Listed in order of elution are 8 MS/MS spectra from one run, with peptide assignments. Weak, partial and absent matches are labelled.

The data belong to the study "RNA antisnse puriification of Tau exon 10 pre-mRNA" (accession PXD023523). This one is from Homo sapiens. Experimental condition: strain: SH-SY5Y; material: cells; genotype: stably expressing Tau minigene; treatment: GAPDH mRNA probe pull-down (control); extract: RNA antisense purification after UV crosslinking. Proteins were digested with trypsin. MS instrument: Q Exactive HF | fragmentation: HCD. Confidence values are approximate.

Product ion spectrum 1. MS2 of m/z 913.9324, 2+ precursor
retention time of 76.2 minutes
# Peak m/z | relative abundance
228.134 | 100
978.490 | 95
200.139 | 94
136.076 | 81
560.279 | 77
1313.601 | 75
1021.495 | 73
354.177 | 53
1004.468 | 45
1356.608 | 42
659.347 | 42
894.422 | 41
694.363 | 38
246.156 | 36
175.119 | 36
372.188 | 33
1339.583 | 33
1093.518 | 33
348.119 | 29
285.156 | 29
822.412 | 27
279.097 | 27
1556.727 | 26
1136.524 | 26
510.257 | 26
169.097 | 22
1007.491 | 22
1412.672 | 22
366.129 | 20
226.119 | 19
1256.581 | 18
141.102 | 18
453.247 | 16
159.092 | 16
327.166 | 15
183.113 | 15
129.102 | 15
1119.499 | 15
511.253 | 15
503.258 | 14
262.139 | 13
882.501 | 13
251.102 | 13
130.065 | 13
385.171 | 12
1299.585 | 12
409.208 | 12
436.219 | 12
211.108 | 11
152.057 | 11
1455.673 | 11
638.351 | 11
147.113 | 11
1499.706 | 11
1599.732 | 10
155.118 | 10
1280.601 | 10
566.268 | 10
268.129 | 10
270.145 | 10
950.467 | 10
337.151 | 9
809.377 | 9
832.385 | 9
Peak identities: 147.113 (y1 +K); 262.139 (y2 +D); 409.208 (y3 +F); 510.257 (y4 +T); 1021.495 (y8); 511.253 (y8^2+); 1136.524 (y9 +D); 1299.585 (y10 +Y); 1356.608 (y11 +G); 1455.673 (y12 +V); 1599.732 (y14 +GS); 228.134 (b2 +NL); 285.156 (b3 +G); 372.188 (b4 +S); 129.102 (y1-H2O); 1004.468 (y8-NH3); 1119.499 (y9-NH3); 1339.583 (y11-NH3); 211.108 (b2-NH3); 268.129 (b3-NH3); 354.177 (b4-H2O); 453.247 (b5-H2O); 200.139 (a2); 251.102 (internal YD-CO); 279.097 (internal YD); 136.076 (Y immonium)
Assignment: NLGSVGYDPNEK[Carbamyl]TFDK
Confidence in the match: 80%
Precursor neutral mass: 1825.850 Da

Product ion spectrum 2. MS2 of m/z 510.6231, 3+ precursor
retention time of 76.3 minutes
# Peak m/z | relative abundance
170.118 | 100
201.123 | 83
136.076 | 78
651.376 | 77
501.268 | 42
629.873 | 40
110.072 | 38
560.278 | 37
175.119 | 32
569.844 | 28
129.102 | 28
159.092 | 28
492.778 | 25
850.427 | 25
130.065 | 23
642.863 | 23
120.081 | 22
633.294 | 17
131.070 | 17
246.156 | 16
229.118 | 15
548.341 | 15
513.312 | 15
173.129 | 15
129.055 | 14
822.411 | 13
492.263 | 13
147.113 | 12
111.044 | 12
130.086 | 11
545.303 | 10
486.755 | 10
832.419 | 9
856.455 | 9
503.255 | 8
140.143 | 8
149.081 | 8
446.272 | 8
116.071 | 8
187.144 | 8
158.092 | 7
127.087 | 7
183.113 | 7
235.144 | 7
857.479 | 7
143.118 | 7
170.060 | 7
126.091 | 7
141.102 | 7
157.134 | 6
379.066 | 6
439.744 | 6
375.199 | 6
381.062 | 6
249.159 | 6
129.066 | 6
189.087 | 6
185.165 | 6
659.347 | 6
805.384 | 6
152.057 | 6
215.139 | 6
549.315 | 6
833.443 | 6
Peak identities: no ion series assigned
Assignment: unknown
Precursor neutral mass: 1528.847 Da

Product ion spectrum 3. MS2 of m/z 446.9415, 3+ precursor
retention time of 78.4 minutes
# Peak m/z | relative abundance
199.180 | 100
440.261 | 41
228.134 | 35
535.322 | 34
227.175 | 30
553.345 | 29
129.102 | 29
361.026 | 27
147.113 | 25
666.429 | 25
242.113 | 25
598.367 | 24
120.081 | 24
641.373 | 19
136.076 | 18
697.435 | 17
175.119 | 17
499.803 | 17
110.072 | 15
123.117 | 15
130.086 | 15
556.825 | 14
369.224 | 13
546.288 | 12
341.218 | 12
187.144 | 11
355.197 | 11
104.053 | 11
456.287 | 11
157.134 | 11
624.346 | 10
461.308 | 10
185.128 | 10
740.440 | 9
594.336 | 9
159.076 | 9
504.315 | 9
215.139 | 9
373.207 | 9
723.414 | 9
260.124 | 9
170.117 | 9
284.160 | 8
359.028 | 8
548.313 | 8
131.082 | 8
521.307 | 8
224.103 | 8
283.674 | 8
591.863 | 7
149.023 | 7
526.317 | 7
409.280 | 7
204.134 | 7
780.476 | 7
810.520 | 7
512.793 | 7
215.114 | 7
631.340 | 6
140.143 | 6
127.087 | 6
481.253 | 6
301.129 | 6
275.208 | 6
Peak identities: no ion series assigned
Assignment: no confident match
Precursor neutral mass: 1337.803 Da

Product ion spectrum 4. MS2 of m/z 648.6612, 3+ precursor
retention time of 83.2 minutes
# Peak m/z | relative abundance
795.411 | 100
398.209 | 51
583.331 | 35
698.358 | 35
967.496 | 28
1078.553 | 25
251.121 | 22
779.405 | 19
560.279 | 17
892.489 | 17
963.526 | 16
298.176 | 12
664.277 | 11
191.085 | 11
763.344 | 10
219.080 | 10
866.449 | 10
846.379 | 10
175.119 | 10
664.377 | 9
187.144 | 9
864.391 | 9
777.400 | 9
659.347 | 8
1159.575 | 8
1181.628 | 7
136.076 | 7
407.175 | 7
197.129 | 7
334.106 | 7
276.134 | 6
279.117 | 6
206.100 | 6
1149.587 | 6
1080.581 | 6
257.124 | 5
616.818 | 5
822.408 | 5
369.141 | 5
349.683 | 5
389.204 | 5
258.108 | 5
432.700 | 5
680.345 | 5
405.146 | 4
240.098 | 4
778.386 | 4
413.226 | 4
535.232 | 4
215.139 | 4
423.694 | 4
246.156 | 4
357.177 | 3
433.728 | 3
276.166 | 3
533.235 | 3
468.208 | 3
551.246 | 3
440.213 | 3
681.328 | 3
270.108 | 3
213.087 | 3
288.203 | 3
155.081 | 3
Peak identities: no ion series assigned
Assignment: no reliable match
Precursor neutral mass: 1942.962 Da

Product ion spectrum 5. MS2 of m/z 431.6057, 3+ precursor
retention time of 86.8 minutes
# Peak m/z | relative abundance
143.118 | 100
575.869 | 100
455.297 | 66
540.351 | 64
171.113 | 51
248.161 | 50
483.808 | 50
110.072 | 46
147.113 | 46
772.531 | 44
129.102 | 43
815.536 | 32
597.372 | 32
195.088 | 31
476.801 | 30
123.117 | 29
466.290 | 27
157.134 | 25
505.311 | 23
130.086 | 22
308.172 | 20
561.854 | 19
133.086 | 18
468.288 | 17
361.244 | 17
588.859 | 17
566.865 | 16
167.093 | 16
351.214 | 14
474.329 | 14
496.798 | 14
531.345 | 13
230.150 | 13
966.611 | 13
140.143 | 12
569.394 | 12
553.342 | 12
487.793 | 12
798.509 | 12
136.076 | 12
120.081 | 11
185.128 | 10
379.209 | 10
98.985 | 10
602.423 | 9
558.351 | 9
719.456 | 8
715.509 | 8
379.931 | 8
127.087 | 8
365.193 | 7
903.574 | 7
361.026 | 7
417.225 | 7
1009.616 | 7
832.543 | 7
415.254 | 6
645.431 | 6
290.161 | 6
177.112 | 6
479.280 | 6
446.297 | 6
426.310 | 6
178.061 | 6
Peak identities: 147.113 (y1 +K); 248.161 (y2 +T); 361.244 (y3 +L); 474.329 (y4 +L); 645.431 (y5 +K[Carbamyl]); 815.536 (y7 +GL); 476.801 (y8^2+ +H); 1009.616 (y9 +G); 505.311 (y9^2+); 561.854 (y10^2+ +L); 597.372 (y11^2+ +A); 171.113 (b2 +VA); 129.102 (y1-H2O); 130.086 (y1-NH3); 230.150 (y2-H2O); 798.509 (y7-NH3); 468.288 (y8-NH3^2+); 496.798 (y9-NH3^2+); 553.342 (y10-NH3^2+); 588.859 (y11-NH3^2+); 143.118 (a2); 157.134 (internal AL-CO); 167.093 (internal GH-CO); 185.128 (internal AL); 195.088 (internal GH); 308.172 (internal LGH); 365.193 (internal LGHG); 379.209 (internal ALGH); 455.297 (internal GLK[Carbamyl]L); 110.072 (H immonium)
Assignment: VALGHGLK[Carbamyl]LLTK
Confidence in the match: 45%
Alternative assignments: [Carbamyl]-VALGHGLKLLTK, probability 10%
Localization is not certain.
Precursor neutral mass: 1291.795 Da

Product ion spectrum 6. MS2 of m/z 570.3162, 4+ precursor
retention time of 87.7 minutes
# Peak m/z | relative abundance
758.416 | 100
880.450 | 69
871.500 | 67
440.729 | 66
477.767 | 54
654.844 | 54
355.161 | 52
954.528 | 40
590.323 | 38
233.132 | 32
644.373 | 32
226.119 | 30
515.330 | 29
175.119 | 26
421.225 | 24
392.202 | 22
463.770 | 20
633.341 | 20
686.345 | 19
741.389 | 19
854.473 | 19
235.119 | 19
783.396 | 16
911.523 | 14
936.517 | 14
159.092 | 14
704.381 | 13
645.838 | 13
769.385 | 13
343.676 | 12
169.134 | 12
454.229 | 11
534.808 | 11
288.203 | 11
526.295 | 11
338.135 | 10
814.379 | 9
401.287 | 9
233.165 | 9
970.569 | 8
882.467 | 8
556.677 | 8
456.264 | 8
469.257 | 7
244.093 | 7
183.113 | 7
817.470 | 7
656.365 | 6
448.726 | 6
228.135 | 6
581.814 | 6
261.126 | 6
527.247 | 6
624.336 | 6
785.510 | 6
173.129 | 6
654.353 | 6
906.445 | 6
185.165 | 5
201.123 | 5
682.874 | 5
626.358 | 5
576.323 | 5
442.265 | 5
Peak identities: 175.119 (y1 +R); 288.203 (y2 +L); 401.287 (y3 +L); 515.330 (y4 +N); 644.373 (y5 +E); 758.416 (y6 +N); 871.500 (y7 +L); 970.569 (y8 +V); 235.119 (b2 +HP); 656.365 (b5 +IK[Carbamyl]H); 421.225 (b7^2+ +QG); 954.528 (b8 +L); 477.767 (b8^2+); 526.295 (b9^2+ +P); 590.323 (b10^2+ +Q); 654.844 (b11^2+ +E); 704.381 (b12^2+ +V); 882.467 (b15^2+ +LNE); 626.358 (y5-H2O); 741.389 (y6-NH3); 854.473 (y7-NH3); 654.353 (y11-NH3^2+); 936.517 (b8-H2O); 469.257 (b8-NH3^2+); 581.814 (b10-NH3^2+); 645.838 (b11-H2O^2+); 226.119 (internal PQ); 228.135 (internal LN); 244.093 (internal NE); 355.161 (internal PQE); 454.229 (internal PQEV)
Assignment: HPIK[Carbamyl]HQGLPQEVLNENLLR
Confidence in the match: 85%
Calculated monoisotopic mass: 2277.2342 Da | Explained intensity: 62% | Protein match: Alpha-S1-casein (CSN1S1, P02662) | Protein positions: 19-37 | Precursor neutral mass: 2277.236 Da

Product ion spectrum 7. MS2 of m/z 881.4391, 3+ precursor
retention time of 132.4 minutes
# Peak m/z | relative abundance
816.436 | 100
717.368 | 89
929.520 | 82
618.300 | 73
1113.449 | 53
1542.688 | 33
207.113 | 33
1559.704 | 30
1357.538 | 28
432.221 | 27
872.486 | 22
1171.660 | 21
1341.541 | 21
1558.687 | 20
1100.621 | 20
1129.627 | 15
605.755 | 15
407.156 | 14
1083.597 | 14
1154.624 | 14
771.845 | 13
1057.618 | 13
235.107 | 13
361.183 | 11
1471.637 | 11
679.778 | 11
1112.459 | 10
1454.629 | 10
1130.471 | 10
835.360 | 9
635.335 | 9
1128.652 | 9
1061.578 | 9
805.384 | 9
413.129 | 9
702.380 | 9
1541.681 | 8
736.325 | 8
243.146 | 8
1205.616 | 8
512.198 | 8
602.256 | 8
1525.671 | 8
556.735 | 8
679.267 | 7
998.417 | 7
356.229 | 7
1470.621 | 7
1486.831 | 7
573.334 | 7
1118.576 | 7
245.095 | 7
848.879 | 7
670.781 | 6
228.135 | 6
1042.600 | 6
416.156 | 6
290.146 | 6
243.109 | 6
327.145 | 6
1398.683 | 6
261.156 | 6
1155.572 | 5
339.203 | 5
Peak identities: 290.146 (y2 +DR); 361.183 (y3 +A); 432.221 (y4 +A); 618.300 (y5 +W); 717.368 (y6 +V); 816.436 (y7 +V); 929.520 (y8 +L); 1100.621 (y9 +K[Carbamyl]); 1171.660 (y10 +A); 1130.471 (b10); 736.325 (b13^2+ +PMI); 1542.688 (b14 +A); 771.845 (b14^2+); 1083.597 (y9-NH3); 1154.624 (y10-NH3); 413.129 (b4-NH3); 512.198 (b5-NH3); 835.360 (b8-NH3); 998.417 (b9-NH3); 1112.459 (b10-H2O); 1113.449 (b10-NH3); 556.735 (b10-H2O^2+); 605.755 (b11-NH3^2+); 1341.541 (b12-NH3); 670.781 (b12-H2O^2+); 1454.629 (b13-NH3); 1525.671 (b14-NH3); 848.879 (b15-NH3^2+); 243.146 (internal AK[Carbamyl]); 356.229 (internal IAK[Carbamyl]); 416.156 (internal HYD)
Assignment: QGDEVSVHYDPMIAK[Carbamyl]LVVWAADR
Confidence in the match: 90%
Calculated monoisotopic mass: 2641.2959 Da | Explained intensity: 66% | Protein match: Methylcrotonoyl-CoA carboxylase subunit alpha, mitochondrial (MCCC1, Q96RQ3) | Protein positions: 422-444 | Precursor neutral mass: 2641.295 Da

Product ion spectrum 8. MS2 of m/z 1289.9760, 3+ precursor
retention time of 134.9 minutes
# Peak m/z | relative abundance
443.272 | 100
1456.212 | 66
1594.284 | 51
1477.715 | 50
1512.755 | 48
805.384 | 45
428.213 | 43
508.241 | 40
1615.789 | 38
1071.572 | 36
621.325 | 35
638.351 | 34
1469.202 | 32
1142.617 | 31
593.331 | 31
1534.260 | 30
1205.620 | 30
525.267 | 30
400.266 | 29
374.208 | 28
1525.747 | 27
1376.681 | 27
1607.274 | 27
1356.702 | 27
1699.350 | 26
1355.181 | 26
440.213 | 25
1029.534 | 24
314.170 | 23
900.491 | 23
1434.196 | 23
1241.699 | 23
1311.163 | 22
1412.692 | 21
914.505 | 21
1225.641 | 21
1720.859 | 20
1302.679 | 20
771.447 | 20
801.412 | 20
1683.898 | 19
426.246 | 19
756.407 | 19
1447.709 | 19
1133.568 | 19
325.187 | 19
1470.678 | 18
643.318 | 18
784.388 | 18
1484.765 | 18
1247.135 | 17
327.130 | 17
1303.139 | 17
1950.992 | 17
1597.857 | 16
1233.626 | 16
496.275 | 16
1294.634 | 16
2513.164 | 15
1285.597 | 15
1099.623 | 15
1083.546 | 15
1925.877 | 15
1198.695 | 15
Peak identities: 443.272 (y3 +PK[Carbamyl]R); 771.447 (y6 +TNI); 900.491 (y7 +E); 1029.534 (y8 +E); 1142.617 (y9 +L); 1356.702 (y11 +DV); 1484.765 (y12 +Q); 1597.857 (y13 +L); 1950.992 (y16 +SHE); 1247.135 (y22^2+); 1311.163 (y24^2+ +GA); 1376.681 (y25^2+ +M); 1434.196 (y26^2+ +D); 1477.715 (y27^2+ +S); 1534.260 (y28^2+ +L); 1615.789 (y29^2+ +Y); 1720.859 (y31^2+ +PI); 314.170 (b3 +VVD); 428.213 (b4 +N); 525.267 (b5 +P); 638.351 (b6 +I); 801.412 (b7 +Y); 914.505 (b8 +L); 426.246 (y3-NH3); 1469.202 (y27-NH3^2+); 1525.747 (y28-NH3^2+); 1607.274 (y29-NH3^2+); 508.241 (b5-NH3); 621.325 (b6-NH3); 784.388 (b7-NH3); 325.187 (internal NPI); 327.130 (internal DNP); 374.208 (internal PIY); 440.213 (internal DNPI)
Assignment: VVDNPIYLSDMGAALTGAESHELQDVLEETNIPK[Carbamyl]R
Confidence in the match: 80%
Precursor neutral mass: 3866.906 Da